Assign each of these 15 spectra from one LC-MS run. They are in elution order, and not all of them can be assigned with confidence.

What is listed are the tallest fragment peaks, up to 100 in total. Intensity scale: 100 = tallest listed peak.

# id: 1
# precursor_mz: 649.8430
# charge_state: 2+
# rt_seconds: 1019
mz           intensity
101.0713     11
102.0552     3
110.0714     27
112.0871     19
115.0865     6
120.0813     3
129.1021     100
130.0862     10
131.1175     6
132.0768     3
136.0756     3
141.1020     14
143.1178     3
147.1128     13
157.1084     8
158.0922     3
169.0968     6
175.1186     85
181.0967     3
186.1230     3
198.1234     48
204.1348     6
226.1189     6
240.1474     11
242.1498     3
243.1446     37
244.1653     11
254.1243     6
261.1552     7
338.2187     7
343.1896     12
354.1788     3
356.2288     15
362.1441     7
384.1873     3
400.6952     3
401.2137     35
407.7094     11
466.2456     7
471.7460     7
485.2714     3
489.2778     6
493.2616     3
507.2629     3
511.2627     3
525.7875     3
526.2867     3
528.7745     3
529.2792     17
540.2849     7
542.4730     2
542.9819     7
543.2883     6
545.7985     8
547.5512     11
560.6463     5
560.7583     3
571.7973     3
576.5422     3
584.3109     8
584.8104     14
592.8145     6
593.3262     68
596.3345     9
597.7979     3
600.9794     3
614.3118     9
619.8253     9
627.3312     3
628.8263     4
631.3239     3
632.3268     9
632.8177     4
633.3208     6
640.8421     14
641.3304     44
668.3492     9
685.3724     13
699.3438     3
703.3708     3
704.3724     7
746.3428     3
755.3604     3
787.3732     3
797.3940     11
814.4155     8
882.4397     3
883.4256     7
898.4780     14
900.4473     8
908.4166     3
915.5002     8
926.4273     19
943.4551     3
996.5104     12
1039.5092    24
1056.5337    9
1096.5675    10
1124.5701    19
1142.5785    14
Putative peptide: [+57.0215]-GKLEEQRPER (moderate)
Neutral mass: 1297.671 Da
Marked peaks:
mz,ion
101.07,imm Q
102.06,imm E
112.09,imm R-NH3
157.11,y1-H2O
158.09,y1-NH3
175.12,y1
226.12,b2-NH3
243.14,b2
338.22,b3-H2O
343.19,y5^2
356.23,b3
384.19,y3-NH3
401.21,y3
407.71,y6^2
485.27,b4
511.26,int EQRP
528.77,y8^2
540.28,y4-NH3
584.31,y9-NH3^2
614.31,b5
640.84,precursor-H2O^2
641.33,precursor-NH3^2
668.35,y5-NH3
685.37,y5
797.39,y6-NH3
814.42,y6
898.48,b7
926.43,y7-NH3
943.46,y7
1039.51,y8-NH3
1056.53,y8
1096.57,a9
1124.57,b9

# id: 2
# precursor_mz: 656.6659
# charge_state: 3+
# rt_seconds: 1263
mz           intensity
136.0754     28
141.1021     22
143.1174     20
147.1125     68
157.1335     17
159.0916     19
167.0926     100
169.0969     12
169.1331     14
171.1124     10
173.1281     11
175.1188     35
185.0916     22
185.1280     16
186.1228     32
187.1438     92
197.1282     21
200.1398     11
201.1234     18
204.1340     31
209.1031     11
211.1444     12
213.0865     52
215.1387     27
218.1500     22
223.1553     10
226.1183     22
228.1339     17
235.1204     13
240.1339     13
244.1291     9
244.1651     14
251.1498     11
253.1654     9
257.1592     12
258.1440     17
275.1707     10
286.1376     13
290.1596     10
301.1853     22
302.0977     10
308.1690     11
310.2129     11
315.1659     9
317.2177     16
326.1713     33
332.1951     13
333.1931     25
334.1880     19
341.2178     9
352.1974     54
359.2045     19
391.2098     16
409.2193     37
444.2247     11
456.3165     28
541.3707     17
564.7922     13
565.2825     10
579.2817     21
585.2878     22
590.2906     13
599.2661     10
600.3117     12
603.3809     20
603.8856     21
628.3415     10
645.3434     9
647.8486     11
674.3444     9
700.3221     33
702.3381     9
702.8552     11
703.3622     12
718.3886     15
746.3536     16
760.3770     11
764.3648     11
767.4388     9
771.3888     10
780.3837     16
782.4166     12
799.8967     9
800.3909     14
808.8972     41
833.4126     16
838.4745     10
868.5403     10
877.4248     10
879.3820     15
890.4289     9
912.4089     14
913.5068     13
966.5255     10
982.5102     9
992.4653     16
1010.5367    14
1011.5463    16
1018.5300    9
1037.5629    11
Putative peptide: TLHPDLGTDK[+57.0215]DKEQWK (moderate); alternatively TLHPDLGTDKD[+57.0215]KEQWK (very weak)
Neutral mass: 1966.976 Da
Marked peaks under the best match:
mz,ion
147.11,y1
159.09,imm W
187.14,a2
197.13,b2-H2O
215.14,b2
286.14,int DLG
326.17,int PDL
333.19,y2
334.19,b3-H2O
352.20,b3
444.22,y3-NH3
585.29,y14^3
590.29,y4
599.27,int PDLGTD
702.86,y11^2
703.36,y11^2 M+1
718.39,y5
760.38,y12^2
799.90,y13-H2O^2
800.39,y13-NH3^2
808.90,y13^2
833.41,y6
877.42,y14^2
1018.53,y7

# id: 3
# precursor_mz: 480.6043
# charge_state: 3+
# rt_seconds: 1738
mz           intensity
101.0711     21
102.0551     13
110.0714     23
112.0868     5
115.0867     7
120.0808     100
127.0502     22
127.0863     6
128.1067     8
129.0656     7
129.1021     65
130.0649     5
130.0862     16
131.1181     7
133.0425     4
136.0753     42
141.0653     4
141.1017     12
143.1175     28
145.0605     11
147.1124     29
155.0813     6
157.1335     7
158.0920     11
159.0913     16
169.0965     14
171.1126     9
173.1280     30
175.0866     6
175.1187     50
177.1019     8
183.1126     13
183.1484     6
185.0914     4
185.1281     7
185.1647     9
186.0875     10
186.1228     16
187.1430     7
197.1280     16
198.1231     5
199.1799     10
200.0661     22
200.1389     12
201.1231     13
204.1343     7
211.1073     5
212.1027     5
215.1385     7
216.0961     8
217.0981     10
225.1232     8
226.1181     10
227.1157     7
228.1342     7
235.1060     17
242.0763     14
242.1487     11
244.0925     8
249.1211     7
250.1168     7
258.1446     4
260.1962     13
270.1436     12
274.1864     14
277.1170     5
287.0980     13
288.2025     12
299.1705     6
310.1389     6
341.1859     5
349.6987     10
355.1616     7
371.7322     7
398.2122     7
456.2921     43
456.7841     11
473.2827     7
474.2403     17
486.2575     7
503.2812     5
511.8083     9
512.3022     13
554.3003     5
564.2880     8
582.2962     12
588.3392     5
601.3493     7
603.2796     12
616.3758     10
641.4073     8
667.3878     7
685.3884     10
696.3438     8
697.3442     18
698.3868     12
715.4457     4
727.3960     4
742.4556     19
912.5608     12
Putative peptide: no reliable match
Neutral mass: 1438.791 Da

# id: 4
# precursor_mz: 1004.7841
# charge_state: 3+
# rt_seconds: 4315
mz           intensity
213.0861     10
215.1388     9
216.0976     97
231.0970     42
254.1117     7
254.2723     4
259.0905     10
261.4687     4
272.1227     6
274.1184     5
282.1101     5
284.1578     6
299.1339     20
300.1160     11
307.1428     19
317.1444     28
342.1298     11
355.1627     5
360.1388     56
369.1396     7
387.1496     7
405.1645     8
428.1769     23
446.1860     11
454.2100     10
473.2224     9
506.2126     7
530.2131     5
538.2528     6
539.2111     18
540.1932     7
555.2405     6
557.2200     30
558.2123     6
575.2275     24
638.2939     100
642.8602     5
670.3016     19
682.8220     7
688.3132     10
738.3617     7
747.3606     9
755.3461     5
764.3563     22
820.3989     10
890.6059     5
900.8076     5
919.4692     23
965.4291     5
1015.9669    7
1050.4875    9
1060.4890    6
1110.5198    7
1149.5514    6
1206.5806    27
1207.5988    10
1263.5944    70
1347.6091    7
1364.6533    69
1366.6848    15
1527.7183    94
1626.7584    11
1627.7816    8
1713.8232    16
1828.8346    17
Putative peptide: no reliable match
Neutral mass: 3011.330 Da

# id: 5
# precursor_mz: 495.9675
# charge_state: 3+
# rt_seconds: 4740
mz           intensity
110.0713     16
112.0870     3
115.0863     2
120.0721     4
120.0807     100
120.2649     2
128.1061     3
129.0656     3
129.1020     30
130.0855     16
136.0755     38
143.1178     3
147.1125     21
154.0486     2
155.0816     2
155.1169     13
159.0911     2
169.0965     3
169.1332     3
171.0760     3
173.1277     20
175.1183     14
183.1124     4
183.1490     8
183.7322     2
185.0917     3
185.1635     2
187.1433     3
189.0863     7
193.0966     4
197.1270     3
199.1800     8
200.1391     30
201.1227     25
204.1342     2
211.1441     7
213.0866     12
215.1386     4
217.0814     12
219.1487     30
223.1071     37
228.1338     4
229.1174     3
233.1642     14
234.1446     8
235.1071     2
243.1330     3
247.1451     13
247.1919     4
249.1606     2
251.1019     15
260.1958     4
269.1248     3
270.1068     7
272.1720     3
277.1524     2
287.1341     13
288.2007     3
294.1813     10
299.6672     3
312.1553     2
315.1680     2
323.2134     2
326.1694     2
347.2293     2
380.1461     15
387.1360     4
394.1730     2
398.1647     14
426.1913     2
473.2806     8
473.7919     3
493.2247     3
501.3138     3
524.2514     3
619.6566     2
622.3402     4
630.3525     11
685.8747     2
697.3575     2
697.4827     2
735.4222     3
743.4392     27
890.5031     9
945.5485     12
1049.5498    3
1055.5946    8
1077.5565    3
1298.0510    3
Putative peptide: [+57.0215]-AVSILPLLGHGVPR (very weak)
Neutral mass: 1484.881 Da
Marked peaks:
mz,ion
110.07,imm H
112.09,imm R-NH3
129.07,b1
175.12,y1
200.14,a2
228.13,b2
272.17,y2
315.17,b3
473.28,y9^2
622.34,y6
735.42,y7
945.55,y9

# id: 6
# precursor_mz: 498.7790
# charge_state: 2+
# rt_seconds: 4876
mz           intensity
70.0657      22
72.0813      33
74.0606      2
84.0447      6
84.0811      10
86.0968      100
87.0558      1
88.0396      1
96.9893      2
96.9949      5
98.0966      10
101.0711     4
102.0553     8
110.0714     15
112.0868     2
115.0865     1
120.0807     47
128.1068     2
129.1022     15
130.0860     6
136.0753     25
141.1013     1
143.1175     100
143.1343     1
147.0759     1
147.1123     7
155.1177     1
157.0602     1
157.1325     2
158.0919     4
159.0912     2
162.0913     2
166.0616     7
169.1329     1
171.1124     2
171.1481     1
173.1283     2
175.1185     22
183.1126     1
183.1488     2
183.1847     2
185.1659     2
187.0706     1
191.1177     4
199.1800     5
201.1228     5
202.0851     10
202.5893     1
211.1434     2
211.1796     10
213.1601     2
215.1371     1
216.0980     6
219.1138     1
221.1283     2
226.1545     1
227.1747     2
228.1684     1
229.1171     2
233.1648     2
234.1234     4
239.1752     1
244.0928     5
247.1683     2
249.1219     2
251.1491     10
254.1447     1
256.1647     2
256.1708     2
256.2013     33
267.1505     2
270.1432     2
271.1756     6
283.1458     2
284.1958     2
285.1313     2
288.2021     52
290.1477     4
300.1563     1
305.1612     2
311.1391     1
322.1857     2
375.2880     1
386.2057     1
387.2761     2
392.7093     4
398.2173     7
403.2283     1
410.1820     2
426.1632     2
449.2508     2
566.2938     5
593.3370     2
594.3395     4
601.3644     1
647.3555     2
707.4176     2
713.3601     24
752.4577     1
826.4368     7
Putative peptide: [+57.0215]-LIFYDLR (strong)
Chemical formula: C48H73N11O12; Monoisotopic mass: 995.5440 Da; Neutral mass: 995.543 Da
Marked peaks:
mz,ion
86.10,imm L/I
88.04,imm D
112.09,imm R-NH3
120.08,imm F
136.08,imm Y
143.12,a1
158.09,y1-NH3
171.11,b1
175.12,y1
201.12,int DL-CO
229.12,int DL
256.20,a2
271.18,y2-NH3
283.15,int FY-CO
284.20,b2
288.20,y2
311.14,int FY
386.21,y3-NH3
403.23,y3
426.16,int FYD
566.29,y4
713.36,y5
826.44,y6

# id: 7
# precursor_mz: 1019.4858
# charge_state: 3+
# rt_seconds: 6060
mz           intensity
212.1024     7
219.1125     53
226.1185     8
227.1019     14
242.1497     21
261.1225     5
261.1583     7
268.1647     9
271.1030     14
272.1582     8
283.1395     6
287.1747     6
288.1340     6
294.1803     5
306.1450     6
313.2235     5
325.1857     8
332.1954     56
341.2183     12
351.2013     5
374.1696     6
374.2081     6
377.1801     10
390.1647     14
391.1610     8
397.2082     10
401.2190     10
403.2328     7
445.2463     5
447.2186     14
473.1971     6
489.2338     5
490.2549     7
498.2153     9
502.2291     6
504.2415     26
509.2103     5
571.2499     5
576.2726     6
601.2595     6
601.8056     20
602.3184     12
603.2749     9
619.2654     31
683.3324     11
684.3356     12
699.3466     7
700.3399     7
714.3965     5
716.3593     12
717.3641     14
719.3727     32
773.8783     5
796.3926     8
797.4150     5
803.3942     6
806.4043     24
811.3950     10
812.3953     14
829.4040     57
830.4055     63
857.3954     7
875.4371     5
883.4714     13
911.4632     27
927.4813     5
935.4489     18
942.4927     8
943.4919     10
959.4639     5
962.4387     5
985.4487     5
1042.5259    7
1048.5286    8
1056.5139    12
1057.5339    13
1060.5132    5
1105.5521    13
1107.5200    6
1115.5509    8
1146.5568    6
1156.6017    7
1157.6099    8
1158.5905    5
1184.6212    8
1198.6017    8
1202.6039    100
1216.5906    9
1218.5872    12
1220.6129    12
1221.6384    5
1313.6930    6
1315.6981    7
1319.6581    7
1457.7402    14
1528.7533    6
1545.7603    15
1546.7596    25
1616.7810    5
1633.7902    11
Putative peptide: QTLSDERGSTKDLGGYGTSGIPEASEAAGAK via the M+3 peak (weak); alternatively LFDSIADLQFEDNQDVSAHRAVGMYSK (very weak)
Neutral mass: 3055.436 Da (M+3 peak)
Marked peaks under the best match:
mz,ion
212.10,b2-H2O
325.19,b3-H2O
716.36,b13^2
812.40,b7-H2O
830.41,b7
1528.75,b15-NH3
1545.76,b15
1546.76,b15 M+1

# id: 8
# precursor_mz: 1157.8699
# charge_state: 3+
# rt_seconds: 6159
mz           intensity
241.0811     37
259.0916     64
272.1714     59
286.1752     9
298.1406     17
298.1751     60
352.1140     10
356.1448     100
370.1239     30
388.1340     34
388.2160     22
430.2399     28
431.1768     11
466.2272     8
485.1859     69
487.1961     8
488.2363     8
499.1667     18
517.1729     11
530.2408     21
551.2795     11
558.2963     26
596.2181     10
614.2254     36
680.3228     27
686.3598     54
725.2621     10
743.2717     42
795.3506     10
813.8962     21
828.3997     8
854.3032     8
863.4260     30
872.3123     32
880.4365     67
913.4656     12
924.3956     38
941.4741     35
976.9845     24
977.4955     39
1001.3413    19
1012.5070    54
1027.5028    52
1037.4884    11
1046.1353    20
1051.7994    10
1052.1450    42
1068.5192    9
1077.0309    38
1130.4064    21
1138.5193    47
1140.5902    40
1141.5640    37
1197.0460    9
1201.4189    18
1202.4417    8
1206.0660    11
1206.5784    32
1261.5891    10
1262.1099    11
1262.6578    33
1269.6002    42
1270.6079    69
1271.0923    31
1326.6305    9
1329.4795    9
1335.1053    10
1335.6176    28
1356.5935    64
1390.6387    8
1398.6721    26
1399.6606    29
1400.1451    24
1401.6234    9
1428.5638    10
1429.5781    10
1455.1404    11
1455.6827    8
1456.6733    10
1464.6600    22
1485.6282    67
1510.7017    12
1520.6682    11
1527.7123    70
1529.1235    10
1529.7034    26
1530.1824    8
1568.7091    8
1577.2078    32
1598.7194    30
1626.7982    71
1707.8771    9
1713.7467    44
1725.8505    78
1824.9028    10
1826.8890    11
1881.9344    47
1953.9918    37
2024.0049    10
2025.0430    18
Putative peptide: no reliable match
Neutral mass: 3470.588 Da

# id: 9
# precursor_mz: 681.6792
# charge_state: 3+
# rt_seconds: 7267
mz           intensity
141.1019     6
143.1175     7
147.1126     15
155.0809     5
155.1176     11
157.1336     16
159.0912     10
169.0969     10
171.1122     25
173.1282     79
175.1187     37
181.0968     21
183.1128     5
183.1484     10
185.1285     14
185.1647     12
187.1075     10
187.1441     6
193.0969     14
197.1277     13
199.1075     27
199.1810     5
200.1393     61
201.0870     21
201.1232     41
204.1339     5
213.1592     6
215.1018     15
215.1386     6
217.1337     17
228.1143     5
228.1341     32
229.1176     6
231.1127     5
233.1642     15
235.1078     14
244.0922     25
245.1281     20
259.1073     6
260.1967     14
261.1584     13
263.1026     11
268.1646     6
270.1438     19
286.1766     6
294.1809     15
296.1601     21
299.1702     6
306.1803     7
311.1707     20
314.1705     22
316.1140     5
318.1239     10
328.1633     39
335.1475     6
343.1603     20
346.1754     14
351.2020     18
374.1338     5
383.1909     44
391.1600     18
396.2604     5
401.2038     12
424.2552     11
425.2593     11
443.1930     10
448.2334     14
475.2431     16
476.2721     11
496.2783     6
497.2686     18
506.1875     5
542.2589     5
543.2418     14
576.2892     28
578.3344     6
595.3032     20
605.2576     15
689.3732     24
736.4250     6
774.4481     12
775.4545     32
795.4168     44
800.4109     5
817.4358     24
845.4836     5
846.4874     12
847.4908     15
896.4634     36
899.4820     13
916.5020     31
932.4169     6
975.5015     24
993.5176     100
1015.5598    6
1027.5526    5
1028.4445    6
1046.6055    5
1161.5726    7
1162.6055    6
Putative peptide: [+57.0215]-GLAEDIENEVVQITWNR (moderate)
Neutral mass: 2042.016 Da
Marked peaks:
mz,ion
159.09,imm W
175.12,y1
200.14,a2
228.13,b2
299.17,b3
475.24,y3
543.24,b5
576.29,y4
689.37,y5
800.41,y6-NH3
817.44,y6
899.48,y7-NH3
916.50,y7
1015.56,y8
1028.44,b9

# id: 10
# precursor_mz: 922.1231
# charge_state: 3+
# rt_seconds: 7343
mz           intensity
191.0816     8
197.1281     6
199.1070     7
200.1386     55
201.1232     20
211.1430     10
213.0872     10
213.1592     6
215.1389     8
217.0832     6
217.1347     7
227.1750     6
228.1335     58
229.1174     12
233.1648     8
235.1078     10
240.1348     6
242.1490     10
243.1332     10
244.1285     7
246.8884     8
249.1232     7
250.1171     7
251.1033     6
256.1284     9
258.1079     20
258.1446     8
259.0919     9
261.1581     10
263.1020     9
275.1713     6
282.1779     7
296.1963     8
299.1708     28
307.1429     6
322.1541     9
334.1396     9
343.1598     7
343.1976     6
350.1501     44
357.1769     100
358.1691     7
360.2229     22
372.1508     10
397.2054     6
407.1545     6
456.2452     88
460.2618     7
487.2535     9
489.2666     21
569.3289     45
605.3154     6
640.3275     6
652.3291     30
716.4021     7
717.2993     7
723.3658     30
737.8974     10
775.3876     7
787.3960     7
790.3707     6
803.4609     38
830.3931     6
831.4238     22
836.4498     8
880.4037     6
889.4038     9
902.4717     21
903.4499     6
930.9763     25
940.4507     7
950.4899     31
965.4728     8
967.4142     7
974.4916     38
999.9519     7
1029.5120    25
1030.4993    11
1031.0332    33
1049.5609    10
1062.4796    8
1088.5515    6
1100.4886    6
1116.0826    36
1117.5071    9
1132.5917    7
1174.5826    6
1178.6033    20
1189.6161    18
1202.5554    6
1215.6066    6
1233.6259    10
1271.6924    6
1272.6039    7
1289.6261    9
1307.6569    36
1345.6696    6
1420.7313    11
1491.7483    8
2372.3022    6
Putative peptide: [+57.0215]-VAEVLFDAADANAIEEVNLAYENVK (moderate)
Neutral mass: 2763.347 Da
Marked peaks:
mz,ion
200.14,a2
201.12,int EV-CO
213.16,int VL
215.14,int IE-CO
228.13,b2
229.12,int EV
233.16,int LF-CO
235.11,int AY
243.13,int IE
258.11,int DAA
259.09,int EE
261.16,int LF
263.10,int FD
299.17,int NAI
334.14,int FDA
343.16,int EVN
343.20,y3-NH3
357.18,b3
360.22,y3
372.15,int ADAN
407.15,int YEN
456.25,b4
489.27,y4
569.33,b5
652.33,y5
716.40,b6
723.37,y6
831.42,b7
836.45,y7
950.49,y8
1049.56,y9
1178.60,y10
1289.63,y11-H2O
1307.66,y11
1420.73,y12

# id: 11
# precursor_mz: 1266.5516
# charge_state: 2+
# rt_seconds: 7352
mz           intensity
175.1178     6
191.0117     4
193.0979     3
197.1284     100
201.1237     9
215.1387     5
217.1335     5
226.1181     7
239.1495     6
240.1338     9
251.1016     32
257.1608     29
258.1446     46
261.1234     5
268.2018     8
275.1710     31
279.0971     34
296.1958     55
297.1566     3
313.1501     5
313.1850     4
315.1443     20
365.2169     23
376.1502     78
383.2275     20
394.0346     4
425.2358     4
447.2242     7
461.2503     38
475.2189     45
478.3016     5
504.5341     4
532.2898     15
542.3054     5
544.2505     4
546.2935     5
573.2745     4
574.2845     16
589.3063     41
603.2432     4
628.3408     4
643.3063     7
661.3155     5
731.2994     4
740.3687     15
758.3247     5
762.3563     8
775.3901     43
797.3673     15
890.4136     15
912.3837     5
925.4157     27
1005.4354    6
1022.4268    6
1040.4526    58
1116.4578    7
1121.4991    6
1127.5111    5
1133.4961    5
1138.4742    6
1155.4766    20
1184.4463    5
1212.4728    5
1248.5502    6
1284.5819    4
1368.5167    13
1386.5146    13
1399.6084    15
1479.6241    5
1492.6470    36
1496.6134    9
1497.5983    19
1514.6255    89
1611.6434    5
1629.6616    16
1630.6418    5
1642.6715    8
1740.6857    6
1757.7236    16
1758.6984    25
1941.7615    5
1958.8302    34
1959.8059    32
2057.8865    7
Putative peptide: DYPVVSIEDPFDQDDWGAWQK, carrying a sodium ion in place of a proton (+21.982 Da) at an undetermined site (strong)
Organism: Homo sapiens; Neutral mass: 2531.089 Da
Marked peaks:
mz,ion
197.13,int PV
201.12,int SI
251.10,a2
257.16,y2-H2O
258.14,y2-NH3
261.12,int YP
275.17,y2
279.10,b2
296.20,int PVV
315.14,int WQ
376.15,b3
383.23,int PVVS
447.22,a4
461.25,y3
475.22,b4
532.29,y4
546.29,a5
574.28,b5
589.31,y5
603.24,int PFDQD
643.31,b6-H2O
661.32,b6
775.39,y6
890.41,y7
1005.44,y8
1022.43,b9-H2O
1040.45,b9
1116.46,y9-NH3
1127.51,y19^2
1133.50,y9
1248.55,y10
1284.58,b11
1399.61,b12
1492.65,y12
1611.64,y13-H2O
1629.66,y13
1642.67,b14
1740.69,b15-NH3
1757.72,b15
1758.70,y14
1941.76,y16-NH3
1958.83,y16
2057.89,y17

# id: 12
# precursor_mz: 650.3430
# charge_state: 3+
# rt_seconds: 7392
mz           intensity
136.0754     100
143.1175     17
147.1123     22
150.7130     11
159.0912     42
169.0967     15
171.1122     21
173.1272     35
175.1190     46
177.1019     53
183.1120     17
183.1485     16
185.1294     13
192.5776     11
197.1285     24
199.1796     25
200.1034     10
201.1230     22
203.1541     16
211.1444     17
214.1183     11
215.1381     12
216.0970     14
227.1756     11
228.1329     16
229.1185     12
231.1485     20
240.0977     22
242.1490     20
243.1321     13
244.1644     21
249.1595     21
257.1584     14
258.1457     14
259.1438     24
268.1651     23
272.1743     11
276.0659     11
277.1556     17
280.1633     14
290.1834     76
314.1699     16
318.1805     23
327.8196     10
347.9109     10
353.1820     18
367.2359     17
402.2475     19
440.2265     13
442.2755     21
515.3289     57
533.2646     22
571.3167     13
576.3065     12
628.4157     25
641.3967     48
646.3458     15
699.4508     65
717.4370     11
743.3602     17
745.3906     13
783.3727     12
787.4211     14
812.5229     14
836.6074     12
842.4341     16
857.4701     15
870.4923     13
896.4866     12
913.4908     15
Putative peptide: [+57.0215]-FLSQIESDC[+57.0215]LALLQVR (moderate)
Neutral mass: 1948.007 Da
Marked peaks:
mz,ion
175.12,y1
177.10,a1
257.16,y2-NH3
290.18,a2
318.18,b2
402.25,y3
515.33,y4
533.26,b4
628.42,y5
646.35,b5
699.45,y6
812.52,y7

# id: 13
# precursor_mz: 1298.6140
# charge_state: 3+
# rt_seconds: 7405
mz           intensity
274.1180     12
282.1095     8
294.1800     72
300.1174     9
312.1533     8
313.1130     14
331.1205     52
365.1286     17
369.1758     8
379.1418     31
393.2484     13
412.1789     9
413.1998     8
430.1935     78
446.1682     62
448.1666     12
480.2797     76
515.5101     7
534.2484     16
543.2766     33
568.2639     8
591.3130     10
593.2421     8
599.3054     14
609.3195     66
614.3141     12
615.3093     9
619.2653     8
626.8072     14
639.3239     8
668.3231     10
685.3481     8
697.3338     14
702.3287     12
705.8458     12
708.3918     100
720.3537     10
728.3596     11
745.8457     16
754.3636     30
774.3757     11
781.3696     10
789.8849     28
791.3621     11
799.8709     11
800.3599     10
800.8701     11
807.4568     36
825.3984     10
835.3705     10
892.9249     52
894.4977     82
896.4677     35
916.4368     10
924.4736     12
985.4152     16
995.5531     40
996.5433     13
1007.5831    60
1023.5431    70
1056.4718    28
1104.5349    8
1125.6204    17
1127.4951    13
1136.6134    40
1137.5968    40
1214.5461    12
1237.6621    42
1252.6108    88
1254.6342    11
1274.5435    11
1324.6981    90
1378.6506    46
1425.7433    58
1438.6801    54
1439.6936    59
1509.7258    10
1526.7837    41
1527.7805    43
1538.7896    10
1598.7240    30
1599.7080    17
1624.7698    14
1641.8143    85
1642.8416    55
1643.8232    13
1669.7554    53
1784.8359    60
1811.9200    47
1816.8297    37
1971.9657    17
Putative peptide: not identified
Neutral mass: 3892.820 Da

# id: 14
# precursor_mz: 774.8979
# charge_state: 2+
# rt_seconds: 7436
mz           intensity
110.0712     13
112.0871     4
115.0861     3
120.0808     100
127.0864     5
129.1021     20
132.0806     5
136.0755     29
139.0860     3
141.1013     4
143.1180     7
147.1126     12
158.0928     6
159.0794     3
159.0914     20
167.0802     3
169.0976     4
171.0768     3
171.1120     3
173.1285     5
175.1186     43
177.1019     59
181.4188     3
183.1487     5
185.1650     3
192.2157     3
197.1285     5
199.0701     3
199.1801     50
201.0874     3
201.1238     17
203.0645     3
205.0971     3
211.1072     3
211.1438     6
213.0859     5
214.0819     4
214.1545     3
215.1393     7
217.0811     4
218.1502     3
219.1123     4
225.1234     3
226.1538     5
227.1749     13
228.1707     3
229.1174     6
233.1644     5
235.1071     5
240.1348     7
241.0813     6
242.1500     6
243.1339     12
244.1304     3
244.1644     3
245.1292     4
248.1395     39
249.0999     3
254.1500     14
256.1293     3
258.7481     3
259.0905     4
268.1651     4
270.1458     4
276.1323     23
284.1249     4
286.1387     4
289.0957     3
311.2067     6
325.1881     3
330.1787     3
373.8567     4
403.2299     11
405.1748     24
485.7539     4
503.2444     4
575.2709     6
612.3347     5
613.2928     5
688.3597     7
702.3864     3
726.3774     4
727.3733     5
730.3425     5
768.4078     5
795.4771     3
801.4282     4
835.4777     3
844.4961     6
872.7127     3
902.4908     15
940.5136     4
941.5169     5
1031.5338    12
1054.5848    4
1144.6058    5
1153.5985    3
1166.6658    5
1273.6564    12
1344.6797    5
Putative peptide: [+57.0215]-FAELETILGDIDR (strong)
Chemical formula: C68H109N17O24; Monoisotopic mass: 1547.7831 Da; Organism: Homo sapiens; Neutral mass: 1547.781 Da
Marked peaks:
mz,ion
112.09,imm R-NH3
120.08,imm F
143.12,int LG-CO
158.09,y1-NH3
171.11,int LG
175.12,y1
177.10,a1
197.13,int TI-H2O
199.18,int IL-CO
201.09,int AE
201.12,int DI-CO
205.10,b1
215.14,int TI
225.12,int EL-H2O
227.17,int IL
229.12,int DI
243.13,int EL
248.14,a2
276.13,b2
286.14,int LGD
403.23,y3
405.17,b3
575.27,y5
688.36,y6
730.34,b6-H2O
902.49,y8
1031.53,b9
1144.61,y10
1273.66,y11
1344.68,y12

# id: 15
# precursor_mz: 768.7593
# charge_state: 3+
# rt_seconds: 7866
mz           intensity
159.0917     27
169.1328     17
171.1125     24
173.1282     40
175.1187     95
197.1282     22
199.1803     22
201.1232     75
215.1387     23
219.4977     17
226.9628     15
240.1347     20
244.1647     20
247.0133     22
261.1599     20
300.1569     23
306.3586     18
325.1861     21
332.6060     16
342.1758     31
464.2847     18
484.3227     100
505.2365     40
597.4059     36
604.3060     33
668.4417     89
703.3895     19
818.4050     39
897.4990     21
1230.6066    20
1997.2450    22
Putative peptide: [+57.0215]-VGQYVVDLTSFEQLALPVLR (weak)
Neutral mass: 2303.256 Da
Marked peaks:
mz,ion
169.13,int PV-CO
175.12,y1
197.13,int PV
215.14,int LT
342.18,b3
484.32,y4
505.24,b4
597.41,y5
604.31,b5
668.44,y6
818.41,b7

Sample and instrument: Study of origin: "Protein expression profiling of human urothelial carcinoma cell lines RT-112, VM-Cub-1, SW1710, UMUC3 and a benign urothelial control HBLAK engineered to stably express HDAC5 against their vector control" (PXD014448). Sample source (organism): Homo sapiens. Conditions of this sample: strain: UM-UC-3; material: cultured cells; genotype: HDAC5 overexpression (lentiviral); health: urothelial carcinoma; medium: DMEM GlutaMAX with 10% fetal calf serum. The sample was digested using trypsin. Fragment spectra were generated by HCD and measured on Q Exactive.